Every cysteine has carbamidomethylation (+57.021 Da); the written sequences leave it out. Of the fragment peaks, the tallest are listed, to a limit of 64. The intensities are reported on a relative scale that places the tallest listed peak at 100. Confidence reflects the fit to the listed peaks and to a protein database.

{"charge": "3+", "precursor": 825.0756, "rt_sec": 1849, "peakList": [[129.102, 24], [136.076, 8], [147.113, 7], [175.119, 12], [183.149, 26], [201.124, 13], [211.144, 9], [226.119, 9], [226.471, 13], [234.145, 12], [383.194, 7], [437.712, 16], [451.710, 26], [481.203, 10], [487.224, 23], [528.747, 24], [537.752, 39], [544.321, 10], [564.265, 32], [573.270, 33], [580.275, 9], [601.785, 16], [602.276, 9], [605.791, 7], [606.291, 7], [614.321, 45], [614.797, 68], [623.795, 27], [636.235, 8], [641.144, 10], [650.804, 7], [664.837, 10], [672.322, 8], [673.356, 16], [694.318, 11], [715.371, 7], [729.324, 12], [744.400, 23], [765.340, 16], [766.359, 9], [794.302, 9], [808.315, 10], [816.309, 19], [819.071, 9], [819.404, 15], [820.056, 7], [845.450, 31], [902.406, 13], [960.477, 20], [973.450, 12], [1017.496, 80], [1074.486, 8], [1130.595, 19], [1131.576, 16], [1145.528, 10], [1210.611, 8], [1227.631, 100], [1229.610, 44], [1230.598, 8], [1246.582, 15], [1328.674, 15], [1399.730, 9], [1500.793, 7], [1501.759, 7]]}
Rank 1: DIDHVNAHATATPIGDTAEANALR, probability 99%
Backbone bonds with an ion: 16 of 23
Order not shown by the fragments: D1-H4, A7-H8, A20-L23
Matched peaks:
* 175.119 = y1
* 183.149 = int PI-CO
* 201.124 = a2
* 211.144 = int PI
* 383.194 = int PIGD
* 451.710 = b8++
* 481.203 = b4
* 487.224 = b9++
* 528.747 = b10-H2O++
* 537.752 = b10++
* 544.321 = y5
* 564.265 = b11-H2O++
* 573.270 = b11++
* 580.275 = b5
* 614.321 = y12++
* 614.797 = b12-H2O++
* 623.795 = b12++
* 664.837 = y13++
* 672.322 = b13++
* 673.356 = y6
* 694.318 = b6
* 744.400 = y7
* 819.071 = parent-H2O+++
* 819.404 = parent-NH3+++
* 845.450 = y8
* 902.406 = b8
* 960.477 = y9
* 973.450 = b9
* 1017.496 = y10
* 1074.486 = b10
* 1130.595 = y11
* 1145.528 = b11
* 1210.611 = y12-NH3
* 1227.631 = y12
* 1246.582 = b12
* 1328.674 = y13
* 1399.730 = y14

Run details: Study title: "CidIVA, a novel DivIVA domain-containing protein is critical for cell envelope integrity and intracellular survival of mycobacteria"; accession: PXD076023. The sample: organism: Mycobacterium smegmatis; material: cell lysate immunoprecipitate; treatment: anti-FLAG pull-down; time: 12 h growth. Proteins were digested with trypsin. Instrument: orbitrap (fragmentation by HCD).